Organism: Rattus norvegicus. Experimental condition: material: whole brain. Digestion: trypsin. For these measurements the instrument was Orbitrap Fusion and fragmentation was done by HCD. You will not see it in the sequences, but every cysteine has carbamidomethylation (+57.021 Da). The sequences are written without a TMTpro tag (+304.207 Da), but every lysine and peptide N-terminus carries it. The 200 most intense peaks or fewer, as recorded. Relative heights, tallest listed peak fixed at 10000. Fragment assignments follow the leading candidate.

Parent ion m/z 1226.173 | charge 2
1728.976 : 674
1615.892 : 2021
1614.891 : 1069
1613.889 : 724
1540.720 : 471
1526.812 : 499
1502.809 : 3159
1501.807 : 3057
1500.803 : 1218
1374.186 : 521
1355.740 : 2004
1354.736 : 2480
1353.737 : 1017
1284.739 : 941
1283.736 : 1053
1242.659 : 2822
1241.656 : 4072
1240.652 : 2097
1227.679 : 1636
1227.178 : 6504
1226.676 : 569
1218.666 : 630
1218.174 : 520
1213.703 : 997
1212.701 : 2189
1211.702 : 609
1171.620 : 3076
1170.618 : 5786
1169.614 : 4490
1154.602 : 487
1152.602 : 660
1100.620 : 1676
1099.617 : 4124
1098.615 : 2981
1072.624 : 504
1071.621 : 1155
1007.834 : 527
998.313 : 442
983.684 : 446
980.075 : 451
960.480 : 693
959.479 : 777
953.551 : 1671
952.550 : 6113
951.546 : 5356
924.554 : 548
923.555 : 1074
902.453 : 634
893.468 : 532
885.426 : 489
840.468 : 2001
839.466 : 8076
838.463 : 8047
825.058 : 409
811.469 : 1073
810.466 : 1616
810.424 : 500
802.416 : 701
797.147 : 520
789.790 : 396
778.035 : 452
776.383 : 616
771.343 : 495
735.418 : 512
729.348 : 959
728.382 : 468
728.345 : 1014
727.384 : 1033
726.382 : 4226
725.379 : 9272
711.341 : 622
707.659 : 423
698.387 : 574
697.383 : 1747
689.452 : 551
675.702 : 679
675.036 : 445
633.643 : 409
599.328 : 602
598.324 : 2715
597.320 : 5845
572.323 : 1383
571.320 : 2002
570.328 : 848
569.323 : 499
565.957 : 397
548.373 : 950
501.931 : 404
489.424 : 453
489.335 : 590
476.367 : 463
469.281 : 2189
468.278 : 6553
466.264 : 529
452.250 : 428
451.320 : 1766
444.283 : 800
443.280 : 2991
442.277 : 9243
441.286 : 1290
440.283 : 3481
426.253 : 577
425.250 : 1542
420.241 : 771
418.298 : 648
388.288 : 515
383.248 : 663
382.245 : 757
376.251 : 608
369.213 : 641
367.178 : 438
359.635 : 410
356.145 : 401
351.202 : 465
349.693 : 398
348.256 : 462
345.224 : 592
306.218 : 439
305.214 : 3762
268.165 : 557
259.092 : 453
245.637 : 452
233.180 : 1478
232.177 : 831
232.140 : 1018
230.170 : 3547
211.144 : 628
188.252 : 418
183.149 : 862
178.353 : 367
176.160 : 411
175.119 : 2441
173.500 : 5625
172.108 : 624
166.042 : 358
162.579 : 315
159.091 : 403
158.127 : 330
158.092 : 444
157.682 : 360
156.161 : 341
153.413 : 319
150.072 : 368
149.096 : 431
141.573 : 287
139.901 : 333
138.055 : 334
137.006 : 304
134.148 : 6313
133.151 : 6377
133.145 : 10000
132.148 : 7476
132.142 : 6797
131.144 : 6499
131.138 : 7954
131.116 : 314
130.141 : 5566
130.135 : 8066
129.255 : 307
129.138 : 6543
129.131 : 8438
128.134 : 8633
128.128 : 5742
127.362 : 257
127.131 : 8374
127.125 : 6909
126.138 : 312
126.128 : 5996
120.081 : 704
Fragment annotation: 175.119: y1 +R; 232.140: y2 +G; 345.224: y3 +L; 442.277: y4 +P; 571.320: y5 +E; 902.453: y8 +TTE; 959.479: y9 +G; 1169.614: y11 +PL; 1240.652: y12 +A; 1353.737: y13 +L; 1500.803: y14 +F; 1613.889: y15 +L; 468.278: b1 +Y; 597.320: b2 +E; 725.379: b3 +Q; 838.463: b4 +L; 951.546: b5 +L; 1098.615: b6 +F; 1211.702: b7 +L; 158.092: y1-NH3; 425.250: y4-NH3; 885.426: y8-NH3; 440.283: a1; 569.323: a2; 697.383: a3; 810.466: a4; 923.555: a5; 183.149: internal PL-CO; 211.144: internal PL; 259.092: internal EE; 268.165: internal PLG; 356.145: internal EEP; 369.213: internal PLGT; 120.081: imm(F); 305.214: cleaved tag; 126.128: reporter; 127.125: reporter; 127.131: reporter; 128.128: reporter; 128.134: reporter; 129.131: reporter; 129.138: reporter; 130.135: reporter; 130.141: reporter; 131.138: reporter; 131.144: reporter; 132.142: reporter; 132.148: reporter; 133.145: reporter; 133.151: reporter; 134.148: reporter; 306.218: cleaved tag M+1; 426.253: y4-NH3 M+1; 441.286: a1 M+1; 443.280: y4 M+1; 444.283: y4 M+2; 469.281: b1 M+1; 572.323: y5 M+1; 598.324: b2 M+1; 599.328: b2 M+2; 698.387: a3 M+1; 726.382: b3 M+1; 727.384: b3 M+2; 728.382: b3 M+3; 811.469: a4 M+1; 839.466: b4 M+1; 840.468: b4 M+2; 924.554: a5 M+1; 952.550: b5 M+1; 953.551: b5 M+2; 960.480: y9 M+1; 1170.618: y11 M+1; 1171.620: y11 M+2; 1614.891: y15 M+1; 1615.892: y15 M+2
First choice: YEQLLFLAPLGTTEEPLGR (confidence 99%)
Elemental formula: C107[13C]7H180N24[15N]2O33; Theoretical neutral mass: 2450.3382 Da; Explained intensity: 74%; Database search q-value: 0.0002; Protein: Arf-GAP with GTPase, ANK repeat and PH domain-containing protein 2 (Agap2, Q8CGU4); Protein's organism: Rattus norvegicus; Stretches of unproven order: P9-L10, T12-E14